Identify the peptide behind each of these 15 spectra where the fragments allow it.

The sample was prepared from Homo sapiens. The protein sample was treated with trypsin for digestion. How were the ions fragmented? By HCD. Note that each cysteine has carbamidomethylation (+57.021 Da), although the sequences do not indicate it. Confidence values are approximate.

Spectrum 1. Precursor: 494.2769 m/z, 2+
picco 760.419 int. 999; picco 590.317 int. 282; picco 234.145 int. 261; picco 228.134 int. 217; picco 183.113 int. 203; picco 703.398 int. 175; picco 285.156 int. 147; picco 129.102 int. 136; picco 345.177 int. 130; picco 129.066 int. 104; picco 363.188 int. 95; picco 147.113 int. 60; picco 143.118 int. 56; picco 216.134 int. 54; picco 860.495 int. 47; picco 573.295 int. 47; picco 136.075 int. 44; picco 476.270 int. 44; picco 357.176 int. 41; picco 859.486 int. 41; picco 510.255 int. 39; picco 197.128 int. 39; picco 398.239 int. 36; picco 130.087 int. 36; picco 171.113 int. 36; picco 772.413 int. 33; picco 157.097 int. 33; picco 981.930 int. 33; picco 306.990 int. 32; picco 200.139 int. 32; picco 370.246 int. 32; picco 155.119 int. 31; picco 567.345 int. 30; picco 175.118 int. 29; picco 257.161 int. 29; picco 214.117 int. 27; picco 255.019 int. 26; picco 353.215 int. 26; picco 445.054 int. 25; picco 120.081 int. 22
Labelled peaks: 147.113 (y1 +K); 234.145 (y2 +S); 363.188 (y3 +Q(deam)); 476.270 (y4 +L); 590.317 (y5 +N); 703.398 (y6 +L); 760.419 (y7 +G); 859.486 (y8 +V); 129.066 (b2 +GA); 228.134 (b3 +V); 285.156 (b4 +G); 398.239 (b5 +L); 129.102 (y1-H2O); 130.087 (y1-NH3); 216.134 (y2-H2O); 345.177 (y3-H2O); 573.295 (y5-NH3); 200.139 (a3); 257.161 (a4); 370.246 (a5); 143.118 (int AV-CO); 157.097 (int VG); 171.113 (int AV); 357.176 (int NLQ(deam))
Best candidate: GAVGLNLQ(deam)SK - 99%
Modifications: deamidation on Q8
Molecular formula: C42H74N12O15
Neutral mass: 986.539 Da

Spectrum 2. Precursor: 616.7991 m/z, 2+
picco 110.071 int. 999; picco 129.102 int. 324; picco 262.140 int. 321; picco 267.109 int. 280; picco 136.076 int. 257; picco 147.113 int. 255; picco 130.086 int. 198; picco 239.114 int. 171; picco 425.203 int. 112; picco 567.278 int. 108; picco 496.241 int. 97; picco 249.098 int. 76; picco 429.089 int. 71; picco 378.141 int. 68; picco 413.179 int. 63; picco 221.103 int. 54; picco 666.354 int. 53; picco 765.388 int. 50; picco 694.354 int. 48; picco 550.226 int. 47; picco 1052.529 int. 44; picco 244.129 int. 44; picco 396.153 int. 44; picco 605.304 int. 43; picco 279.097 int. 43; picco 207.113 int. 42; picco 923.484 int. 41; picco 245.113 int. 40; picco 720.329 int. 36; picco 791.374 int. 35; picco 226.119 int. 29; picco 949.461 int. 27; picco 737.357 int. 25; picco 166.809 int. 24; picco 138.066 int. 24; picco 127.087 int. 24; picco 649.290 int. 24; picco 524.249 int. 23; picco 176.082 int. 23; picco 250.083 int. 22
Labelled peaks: 147.113 (y1 +K); 262.140 (y2 +D); 425.203 (y3 +Y); 496.241 (y4 +A); 567.278 (y5 +A); 267.109 (b2 +HE); 396.153 (b3 +E); 737.357 (b6 +K(carb)VA); 129.102 (y1-H2O); 130.086 (y1-NH3); 244.129 (y2-H2O); 245.113 (y2-NH3); 949.461 (y8-NH3); 249.098 (b2-H2O); 378.141 (b3-H2O); 550.226 (b4-NH3); 649.290 (b5-NH3); 720.329 (b6-NH3); 791.374 (b7-NH3); 239.114 (a2); 279.097 (int YD); 110.071 (imm H); 136.076 (imm Y)
Best candidate: HEEK(carb)VAAYDK - 55%; (carb)-HEEKVAAYDK - 45%
Neutral mass: 1231.584 Da

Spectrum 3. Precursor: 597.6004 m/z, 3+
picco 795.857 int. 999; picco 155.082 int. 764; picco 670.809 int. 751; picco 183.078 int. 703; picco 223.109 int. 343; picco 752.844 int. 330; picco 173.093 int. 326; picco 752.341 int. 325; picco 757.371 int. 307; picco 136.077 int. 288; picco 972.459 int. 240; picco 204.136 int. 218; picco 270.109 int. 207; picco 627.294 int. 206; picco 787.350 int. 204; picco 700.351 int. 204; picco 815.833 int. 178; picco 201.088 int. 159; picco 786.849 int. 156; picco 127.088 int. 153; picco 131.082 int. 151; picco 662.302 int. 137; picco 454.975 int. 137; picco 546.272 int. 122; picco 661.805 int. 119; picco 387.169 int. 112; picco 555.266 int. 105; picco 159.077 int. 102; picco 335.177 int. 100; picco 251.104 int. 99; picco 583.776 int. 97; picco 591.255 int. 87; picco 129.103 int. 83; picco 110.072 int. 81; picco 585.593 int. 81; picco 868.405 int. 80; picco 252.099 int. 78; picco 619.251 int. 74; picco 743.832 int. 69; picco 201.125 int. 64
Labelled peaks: 204.136 (y2 +GK); 335.177 (y3 +M); 546.272 (y5 +PN); 700.351 (y7 +PG); 757.371 (y8 +G); 972.459 (y10 +SQ); 555.266 (y11++ +H); 583.776 (y12++ +G); 627.294 (y13++ +S); 670.809 (y14++ +S); 752.341 (y15++ +Y); 795.857 (y16++ +S); 201.088 (b2 +(ac)-SA); 129.103 (y1-H2O); 868.405 (y9-NH3); 661.805 (y14-H2O++); 743.832 (y15-NH3++); 786.849 (y16-H2O++); 787.350 (y16-NH3++); 183.078 (b2-H2O); 270.109 (b3-H2O); 173.093 (a2); 127.088 (int GP-CO); 131.082 (int AS-CO); 155.082 (int GP); 159.077 (int AS); 223.109 (int SY-CO); 251.104 (int SY); 110.072 (imm H); 136.077 (imm Y); 662.302 (y14-H2O++ iso1); 752.844 (y15++ iso1)
Best candidate: (ac)-SASYSSGHSQGPGPNMGK - 99%
Modifications: acetylation on the N-terminus
Molecular formula: C73H111N23O28S
Neutral mass: 1789.779 Da

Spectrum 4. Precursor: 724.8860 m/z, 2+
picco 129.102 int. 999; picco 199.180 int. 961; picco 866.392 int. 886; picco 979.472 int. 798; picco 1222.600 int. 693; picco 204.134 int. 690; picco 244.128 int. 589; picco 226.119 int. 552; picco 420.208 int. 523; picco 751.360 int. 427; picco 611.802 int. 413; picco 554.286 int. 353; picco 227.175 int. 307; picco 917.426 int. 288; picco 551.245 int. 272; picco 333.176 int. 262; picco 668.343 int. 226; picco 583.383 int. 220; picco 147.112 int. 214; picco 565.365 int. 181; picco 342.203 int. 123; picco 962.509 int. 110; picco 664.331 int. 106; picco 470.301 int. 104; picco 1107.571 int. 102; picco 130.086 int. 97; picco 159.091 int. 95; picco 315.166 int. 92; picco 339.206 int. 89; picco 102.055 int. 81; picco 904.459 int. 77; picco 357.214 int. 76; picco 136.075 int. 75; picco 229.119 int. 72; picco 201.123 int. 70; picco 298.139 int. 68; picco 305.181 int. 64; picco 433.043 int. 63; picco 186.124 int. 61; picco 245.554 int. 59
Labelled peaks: 147.112 (y1 +K); 204.134 (y2 +G); 333.176 (y3 +E); 420.208 (y4 +S); 551.245 (y5 +M); 664.331 (y6 +L); 751.360 (y7 +S); 866.392 (y8 +D); 979.472 (y9 +L); 1107.571 (y10 +K); 554.286 (y10++); 1222.600 (y11 +D); 611.802 (y11++); 668.343 (y12++ +I); 227.175 (b2 +LI); 342.203 (b3 +D); 470.301 (b4 +K); 583.383 (b5 +L); 129.102 (y1-H2O); 130.086 (y1-NH3); 186.124 (y2-H2O); 315.166 (y3-H2O); 565.365 (b5-H2O); 199.180 (a2); 201.123 (int SL); 229.119 (int ID); 244.128 (int DK); 357.214 (int IDK); 102.055 (imm E)
Best candidate: LIDKLDSLMSEGK - 99%
Modifications: none
Molecular formula: C62H109N15O22S
Neutral mass: 1447.757 Da

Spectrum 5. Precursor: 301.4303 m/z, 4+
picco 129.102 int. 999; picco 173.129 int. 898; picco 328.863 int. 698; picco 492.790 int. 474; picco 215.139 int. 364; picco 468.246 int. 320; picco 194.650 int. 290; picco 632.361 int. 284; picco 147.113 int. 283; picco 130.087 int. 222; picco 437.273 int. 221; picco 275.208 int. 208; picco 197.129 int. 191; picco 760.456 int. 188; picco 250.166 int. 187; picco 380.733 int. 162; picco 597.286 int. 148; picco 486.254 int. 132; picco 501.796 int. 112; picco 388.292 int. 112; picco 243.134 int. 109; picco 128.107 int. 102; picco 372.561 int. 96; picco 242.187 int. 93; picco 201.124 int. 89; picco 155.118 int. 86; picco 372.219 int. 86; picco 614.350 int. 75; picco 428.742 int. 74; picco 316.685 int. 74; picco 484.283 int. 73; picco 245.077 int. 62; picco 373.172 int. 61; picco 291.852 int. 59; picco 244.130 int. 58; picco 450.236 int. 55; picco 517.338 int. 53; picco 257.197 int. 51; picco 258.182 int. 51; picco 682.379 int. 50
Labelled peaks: 147.113 (y1 +K); 275.208 (y2 +K); 388.292 (y3 +L); 194.650 (y3++); 517.338 (y4 +E); 632.361 (y5 +D); 316.685 (y5++); 760.456 (y6 +K); 380.733 (y6++); 437.273 (y7++ +I); 291.852 (y7+++); 501.796 (y8++ +E); 372.561 (y9+++ +I); 201.124 (b2 +SI); 129.102 (y1-H2O); 130.087 (y1-NH3); 257.197 (y2-H2O); 258.182 (y2-NH3); 250.166 (y4-H2O++); 614.350 (y5-H2O); 372.219 (y6-NH3++); 492.790 (y8-H2O++); 173.129 (a2); 215.139 (int IE-CO); 242.187 (int IK); 243.134 (int IE); 244.130 (int KD); 245.077 (int DE); 373.172 (int KDE); 486.254 (int EIKD)
Best candidate: SIEIKDELKK - 99%
Modifications: none
Molecular formula: C53H95N13O18
Neutral mass: 1201.692 Da

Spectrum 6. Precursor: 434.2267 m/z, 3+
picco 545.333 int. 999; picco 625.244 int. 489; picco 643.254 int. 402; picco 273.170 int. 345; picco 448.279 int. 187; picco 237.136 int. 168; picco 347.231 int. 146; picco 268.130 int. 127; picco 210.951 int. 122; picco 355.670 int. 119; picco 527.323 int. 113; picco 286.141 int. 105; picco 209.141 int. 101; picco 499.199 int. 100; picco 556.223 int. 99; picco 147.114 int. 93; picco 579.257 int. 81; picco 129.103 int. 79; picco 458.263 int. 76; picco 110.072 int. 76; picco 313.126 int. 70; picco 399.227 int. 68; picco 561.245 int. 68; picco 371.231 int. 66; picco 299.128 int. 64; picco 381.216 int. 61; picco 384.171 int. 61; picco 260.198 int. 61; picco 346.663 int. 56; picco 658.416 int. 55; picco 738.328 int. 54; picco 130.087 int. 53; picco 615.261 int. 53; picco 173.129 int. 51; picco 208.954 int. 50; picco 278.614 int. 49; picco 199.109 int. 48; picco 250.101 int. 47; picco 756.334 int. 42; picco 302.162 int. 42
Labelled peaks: 147.114 (y1 +K); 260.198 (y2 +L); 347.231 (y3 +S); 448.279 (y4 +T); 545.333 (y5 +P); 273.170 (y5++); 658.416 (y6 +L); 237.136 (b2 +HV); 384.171 (b3 +M(ox)); 499.199 (b4 +D); 250.101 (b4++); 556.223 (b5 +G); 278.614 (b5++); 643.254 (b6 +S); 756.334 (b7 +L); 129.103 (y1-H2O); 130.087 (y1-NH3); 527.323 (y5-H2O); 579.257 (b6-CH4SO); 625.244 (b6-H2O); 313.126 (b6-H2O++); 738.328 (b7-H2O); 209.141 (a2); 615.261 (a6); 199.109 (int PT); 268.130 (int PTS-H2O); 286.141 (int PTS); 399.227 (int SLPT); 110.072 (imm H)
Best candidate: HVM(ox)DGSLPTSLK - 99%
Modifications: oxidation on M3
Molecular formula: C55H93N15O19S
Neutral mass: 1299.658 Da

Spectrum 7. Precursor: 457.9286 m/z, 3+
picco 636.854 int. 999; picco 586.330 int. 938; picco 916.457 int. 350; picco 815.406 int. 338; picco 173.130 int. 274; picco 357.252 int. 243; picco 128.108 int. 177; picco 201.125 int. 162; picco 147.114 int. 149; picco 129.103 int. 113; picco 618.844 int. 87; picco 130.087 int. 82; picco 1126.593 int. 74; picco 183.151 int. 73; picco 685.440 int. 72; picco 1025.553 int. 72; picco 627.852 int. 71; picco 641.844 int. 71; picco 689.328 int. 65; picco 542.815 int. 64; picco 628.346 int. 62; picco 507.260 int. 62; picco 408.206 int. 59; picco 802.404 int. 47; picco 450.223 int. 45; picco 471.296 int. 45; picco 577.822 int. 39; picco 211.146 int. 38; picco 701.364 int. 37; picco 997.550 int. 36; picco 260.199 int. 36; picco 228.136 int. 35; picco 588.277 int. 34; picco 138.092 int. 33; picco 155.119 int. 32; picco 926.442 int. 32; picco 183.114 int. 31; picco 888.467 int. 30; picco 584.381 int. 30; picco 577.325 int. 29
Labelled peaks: 147.114 (y1 +K); 260.199 (y2 +L); 357.252 (y3 +P); 471.296 (y4 +N); 584.381 (y5 +L); 542.815 (y9++); 586.330 (y10++ +S); 636.854 (y11++ +T); 201.125 (b2 +VT); 129.103 (y1-H2O); 130.087 (y1-NH3); 577.325 (y10-H2O++); 577.822 (y10-NH3++); 627.852 (y11-H2O++); 628.346 (y11-NH3++); 183.114 (b2-H2O); 173.130 (a2); 183.151 (int PL-CO); 211.146 (int PL); 228.136 (int LN)
Best candidate: VTSSRQELNPLK - 99%
Modifications: none
Molecular formula: C58H102N18O20
Neutral mass: 1370.764 Da

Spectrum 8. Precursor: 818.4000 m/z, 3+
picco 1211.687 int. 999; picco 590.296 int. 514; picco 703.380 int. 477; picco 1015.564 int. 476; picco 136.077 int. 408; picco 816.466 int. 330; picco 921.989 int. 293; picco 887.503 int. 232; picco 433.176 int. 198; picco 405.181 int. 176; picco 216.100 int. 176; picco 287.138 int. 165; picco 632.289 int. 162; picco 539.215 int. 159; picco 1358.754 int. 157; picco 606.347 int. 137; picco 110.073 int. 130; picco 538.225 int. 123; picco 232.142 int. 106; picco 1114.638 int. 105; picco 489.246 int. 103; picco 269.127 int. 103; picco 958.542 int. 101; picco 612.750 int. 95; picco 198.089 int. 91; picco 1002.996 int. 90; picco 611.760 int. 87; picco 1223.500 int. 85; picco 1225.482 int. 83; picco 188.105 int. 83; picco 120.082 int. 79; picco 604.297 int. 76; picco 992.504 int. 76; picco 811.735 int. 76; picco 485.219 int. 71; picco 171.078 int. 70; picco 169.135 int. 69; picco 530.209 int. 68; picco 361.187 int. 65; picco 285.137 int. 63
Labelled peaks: 232.142 (y2 +GR); 361.187 (y3 +E); 489.246 (y4 +Q); 590.296 (y5 +T); 703.380 (y6 +L); 816.466 (y7 +L); 887.503 (y8 +A); 958.542 (y9 +A); 1015.564 (y10 +G); 1114.638 (y11 +V); 1211.687 (y12 +P); 606.347 (y12++); 1358.754 (y13 +F); 921.989 (y17++); 287.138 (y5-NH3++); 285.137 (int HF); 485.219 (int PYSH); 632.289 (int PYSHF); 110.073 (imm H); 120.082 (imm F); 136.077 (imm Y)
Best candidate: KSAYCPYSHFPVGAALLTQEGR via the M+1 peak - 90%
Modifications: only the fixed ones
Molecular formula: C110H166N30O32S
Neutral mass: 2452.178 Da (M+1 peak)

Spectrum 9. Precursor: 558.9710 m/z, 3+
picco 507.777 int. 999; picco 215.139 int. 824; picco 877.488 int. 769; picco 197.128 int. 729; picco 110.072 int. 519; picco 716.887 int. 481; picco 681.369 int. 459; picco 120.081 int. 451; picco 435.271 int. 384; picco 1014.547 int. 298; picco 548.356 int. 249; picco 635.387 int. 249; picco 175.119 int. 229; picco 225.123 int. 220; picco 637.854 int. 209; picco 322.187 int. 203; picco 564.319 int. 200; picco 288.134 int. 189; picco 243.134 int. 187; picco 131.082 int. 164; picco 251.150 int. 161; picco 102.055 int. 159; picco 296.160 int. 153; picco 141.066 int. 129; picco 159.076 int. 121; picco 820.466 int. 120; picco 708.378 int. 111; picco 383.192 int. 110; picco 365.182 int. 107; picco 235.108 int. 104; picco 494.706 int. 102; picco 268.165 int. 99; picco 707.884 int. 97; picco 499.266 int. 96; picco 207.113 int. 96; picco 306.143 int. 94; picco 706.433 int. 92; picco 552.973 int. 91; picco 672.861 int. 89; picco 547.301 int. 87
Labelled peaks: 175.119 (y1 +R); 322.187 (y2 +F); 435.271 (y3 +L); 548.356 (y4 +L); 635.387 (y5 +S); 820.466 (y7 +NA); 877.488 (y8 +G); 1014.547 (y9 +H); 507.777 (y9++); 564.319 (y10++ +L); 637.854 (y11++ +F); 681.369 (y12++ +S); 716.887 (y13++ +A); 243.134 (b2 +Q(deam)L); 499.266 (y9-NH3++); 672.861 (y12-NH3++); 707.884 (y13-H2O++); 708.378 (y13-NH3++); 225.123 (b2-H2O); 296.160 (b3-H2O); 383.192 (b4-H2O); 102.055 (a1); 215.139 (a2); 131.082 (int AS-CO); 141.066 (int AS-H2O); 159.076 (int AS); 207.113 (int SF-CO); 235.108 (int SF); 251.150 (int LH); 288.134 (int ASF-H2O); 306.143 (int ASF); 110.072 (imm H); 120.081 (imm F)
Best candidate: Q(deam)LASFLHGNASLLFR - 99%
Modifications: deamidation on Q1
Molecular formula: C77H119N21O21
Neutral mass: 1673.891 Da

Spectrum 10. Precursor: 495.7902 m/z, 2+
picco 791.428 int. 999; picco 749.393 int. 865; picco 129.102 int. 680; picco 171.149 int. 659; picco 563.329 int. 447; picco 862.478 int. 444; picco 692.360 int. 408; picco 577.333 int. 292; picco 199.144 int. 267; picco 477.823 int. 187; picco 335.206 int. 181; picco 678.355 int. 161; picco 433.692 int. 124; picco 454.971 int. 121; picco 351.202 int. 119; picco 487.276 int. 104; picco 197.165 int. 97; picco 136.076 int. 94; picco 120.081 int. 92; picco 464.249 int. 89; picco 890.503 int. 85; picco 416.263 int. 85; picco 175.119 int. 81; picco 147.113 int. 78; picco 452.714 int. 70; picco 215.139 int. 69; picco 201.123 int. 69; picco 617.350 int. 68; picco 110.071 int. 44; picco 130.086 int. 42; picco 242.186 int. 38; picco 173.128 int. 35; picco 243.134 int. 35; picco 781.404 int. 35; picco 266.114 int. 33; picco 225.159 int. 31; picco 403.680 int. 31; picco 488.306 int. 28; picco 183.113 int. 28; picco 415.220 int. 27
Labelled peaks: 147.113 (y1 +K); 563.329 (y4 +M(ox)RL); 749.393 (y6 +GE); 862.478 (y7 +L); 242.186 (b2 +KL); 129.102 (y1-H2O); 130.086 (y1-NH3); 225.159 (b2-NH3); 487.276 (prec-NH3++)
Best candidate: KLGEM(ox)RLK - 95%
Modifications: oxidation on M5
Molecular formula: C42H79N13O12S
Neutral mass: 989.566 Da

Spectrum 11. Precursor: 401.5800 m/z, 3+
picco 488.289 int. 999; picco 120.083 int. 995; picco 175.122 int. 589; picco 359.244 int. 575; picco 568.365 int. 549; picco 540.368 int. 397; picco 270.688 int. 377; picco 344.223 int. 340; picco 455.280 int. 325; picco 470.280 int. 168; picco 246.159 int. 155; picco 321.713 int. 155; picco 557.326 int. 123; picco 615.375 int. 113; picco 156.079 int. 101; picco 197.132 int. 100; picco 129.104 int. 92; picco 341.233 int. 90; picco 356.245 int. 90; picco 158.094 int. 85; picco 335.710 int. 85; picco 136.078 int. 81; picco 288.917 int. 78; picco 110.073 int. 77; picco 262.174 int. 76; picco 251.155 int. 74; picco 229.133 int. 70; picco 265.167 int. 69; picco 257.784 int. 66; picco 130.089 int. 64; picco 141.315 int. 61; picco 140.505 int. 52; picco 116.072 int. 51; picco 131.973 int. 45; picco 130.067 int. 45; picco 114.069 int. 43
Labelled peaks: 175.122 (y1 +R); 246.159 (y2 +A); 359.244 (y3 +L); 488.289 (y4 +E); 158.094 (y1-NH3); 229.133 (y2-NH3); 470.280 (y4-H2O); 120.083 (imm F)
Best candidate: LVKNLFELAR - 45%; LVKNLFQ(deam)LAR - 15%; something else - 40%
Neutral mass: 1201.718 Da

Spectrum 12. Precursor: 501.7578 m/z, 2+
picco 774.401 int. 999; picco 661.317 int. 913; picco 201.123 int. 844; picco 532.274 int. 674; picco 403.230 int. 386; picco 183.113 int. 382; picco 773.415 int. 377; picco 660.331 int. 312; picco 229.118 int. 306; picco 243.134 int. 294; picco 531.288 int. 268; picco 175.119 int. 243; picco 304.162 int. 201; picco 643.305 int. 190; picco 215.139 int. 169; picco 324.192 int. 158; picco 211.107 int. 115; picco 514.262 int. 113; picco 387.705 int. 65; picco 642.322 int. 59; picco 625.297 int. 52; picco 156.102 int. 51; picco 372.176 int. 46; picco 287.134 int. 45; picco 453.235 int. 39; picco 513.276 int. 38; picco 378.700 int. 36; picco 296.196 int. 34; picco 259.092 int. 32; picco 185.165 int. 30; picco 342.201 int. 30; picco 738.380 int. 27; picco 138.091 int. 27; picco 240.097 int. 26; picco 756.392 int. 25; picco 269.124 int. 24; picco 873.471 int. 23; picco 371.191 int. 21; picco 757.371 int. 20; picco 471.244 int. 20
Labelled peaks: 175.119 (y1 +R); 304.162 (y2 +E); 403.230 (y3 +V); 532.274 (y4 +Q(deam)); 661.317 (y5 +E); 774.401 (y6 +L); 387.705 (y6++); 873.471 (y7 +V); 229.118 (b2 +EV); 342.201 (b3 +L); 471.244 (b4 +E); 287.134 (y2-NH3); 514.262 (y4-H2O); 643.305 (y5-H2O); 756.392 (y6-H2O); 757.371 (y6-NH3); 378.700 (y6-H2O++); 211.107 (b2-H2O); 324.192 (b3-H2O); 453.235 (b4-H2O); 201.123 (a2); 215.139 (int LE-CO); 243.134 (int LE); 259.092 (int EQ(deam)); 372.176 (int LEQ(deam))
Best candidate: EVLEQ(deam)VER - 99%
Modifications: deamidation on Q5
Molecular formula: C42H71N11O17
Neutral mass: 1001.501 Da

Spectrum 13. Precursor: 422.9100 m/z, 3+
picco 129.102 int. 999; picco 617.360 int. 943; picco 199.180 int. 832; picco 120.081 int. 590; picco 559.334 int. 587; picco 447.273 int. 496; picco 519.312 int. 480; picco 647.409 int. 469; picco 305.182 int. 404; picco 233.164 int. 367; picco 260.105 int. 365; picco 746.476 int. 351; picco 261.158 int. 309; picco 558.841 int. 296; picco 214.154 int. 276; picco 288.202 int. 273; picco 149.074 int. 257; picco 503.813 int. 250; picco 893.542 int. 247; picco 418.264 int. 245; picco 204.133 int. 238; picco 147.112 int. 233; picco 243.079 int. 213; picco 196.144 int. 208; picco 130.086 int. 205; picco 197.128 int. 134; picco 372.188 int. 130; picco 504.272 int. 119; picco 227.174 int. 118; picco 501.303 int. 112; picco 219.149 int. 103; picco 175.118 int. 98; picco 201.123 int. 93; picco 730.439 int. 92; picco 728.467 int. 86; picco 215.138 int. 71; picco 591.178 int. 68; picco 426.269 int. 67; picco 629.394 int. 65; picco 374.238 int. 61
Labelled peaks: 147.112 (y1 +K); 204.133 (y2 +G); 305.182 (y3 +T); 418.264 (y4 +L); 519.312 (y5 +T); 647.409 (y6 +K); 746.476 (y7 +V); 893.542 (y8 +F); 447.273 (y8++); 503.813 (y9++ +I); 260.105 (b2 +MQ); 129.102 (y1-H2O); 130.086 (y1-NH3); 201.123 (y4-NH3++); 501.303 (y5-H2O); 629.394 (y6-H2O); 728.467 (y7-H2O); 558.841 (y10-H2O++); 559.334 (y10-NH3++); 243.079 (b2-NH3); 197.128 (int TL-H2O); 215.138 (int TL); 233.164 (int IF-CO); 261.158 (int IF); 120.081 (imm F)
Best candidate: MQIFVKTLTGK via the M+1 peak - 90%
Modifications: none
Molecular formula: C58H100N14O15S
Neutral mass: 1265.708 Da (M+1 peak)

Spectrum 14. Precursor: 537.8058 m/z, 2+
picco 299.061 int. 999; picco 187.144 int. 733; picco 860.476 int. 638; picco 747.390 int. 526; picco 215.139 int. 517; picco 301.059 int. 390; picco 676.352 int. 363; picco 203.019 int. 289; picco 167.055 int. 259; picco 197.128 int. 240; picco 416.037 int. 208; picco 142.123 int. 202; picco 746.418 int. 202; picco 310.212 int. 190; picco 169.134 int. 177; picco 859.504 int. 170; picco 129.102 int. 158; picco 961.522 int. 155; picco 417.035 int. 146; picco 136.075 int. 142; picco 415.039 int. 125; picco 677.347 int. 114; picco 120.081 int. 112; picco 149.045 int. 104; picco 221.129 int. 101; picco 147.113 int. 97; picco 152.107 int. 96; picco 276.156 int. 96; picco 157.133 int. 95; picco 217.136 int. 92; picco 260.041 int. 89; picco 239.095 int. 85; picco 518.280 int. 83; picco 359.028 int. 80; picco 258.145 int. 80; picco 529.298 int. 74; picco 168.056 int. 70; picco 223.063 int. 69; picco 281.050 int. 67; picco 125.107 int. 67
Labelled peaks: 147.113 (y1 +K); 276.156 (y2 +E); 518.280 (y4 +LE); 676.352 (y6 +SA); 747.390 (y7 +A); 860.476 (y8 +L); 961.522 (y9 +T); 215.139 (b2 +LT); 129.102 (y1-H2O); 258.145 (y2-H2O); 197.128 (b2-H2O); 310.212 (b3-H2O); 187.144 (a2); 529.298 (prec-NH3++)
Best candidate: LTLASALEEK - 99%
Modifications: none
Molecular formula: C47H83N11O17
Neutral mass: 1073.597 Da

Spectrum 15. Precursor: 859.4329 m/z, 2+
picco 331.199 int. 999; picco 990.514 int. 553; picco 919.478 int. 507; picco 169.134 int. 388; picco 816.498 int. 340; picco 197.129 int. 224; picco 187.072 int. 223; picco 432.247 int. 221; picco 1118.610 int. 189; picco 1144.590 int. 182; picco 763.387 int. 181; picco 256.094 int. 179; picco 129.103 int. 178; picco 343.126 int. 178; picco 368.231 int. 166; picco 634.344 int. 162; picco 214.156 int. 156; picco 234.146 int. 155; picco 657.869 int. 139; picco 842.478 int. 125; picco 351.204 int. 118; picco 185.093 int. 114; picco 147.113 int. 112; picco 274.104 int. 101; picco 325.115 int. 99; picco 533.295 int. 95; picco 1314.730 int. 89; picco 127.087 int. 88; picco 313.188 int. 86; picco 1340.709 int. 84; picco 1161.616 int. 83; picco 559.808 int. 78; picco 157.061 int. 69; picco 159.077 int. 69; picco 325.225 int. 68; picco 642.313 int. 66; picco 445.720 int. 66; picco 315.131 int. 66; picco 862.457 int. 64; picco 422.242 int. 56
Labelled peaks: 147.113 (y1 +K); 234.146 (y2 +S); 331.199 (y3 +P); 432.247 (y4 +T); 533.295 (y5 +T); 634.344 (y6 +T); 763.387 (y7 +E); 862.457 (y8 +V); 919.478 (y9 +G); 990.514 (y10 +A); 1118.610 (y11 +K); 559.808 (y11++); 1314.730 (y13 +PV); 657.869 (y13++); 129.103 (y1-H2O); 313.188 (y3-H2O); 169.134 (int PV-CO); 185.093 (int SP); 197.129 (int PV); 325.225 (int PVK)
Best candidate: (carb)-ADSSPVKAGVETTTPSK - 90%; ADSSPVK(carb)AGVETTTPSK - 5%
Modifications: carbamylation on the N-terminus
Molecular formula: C71H120N20O29
Neutral mass: 1716.851 Da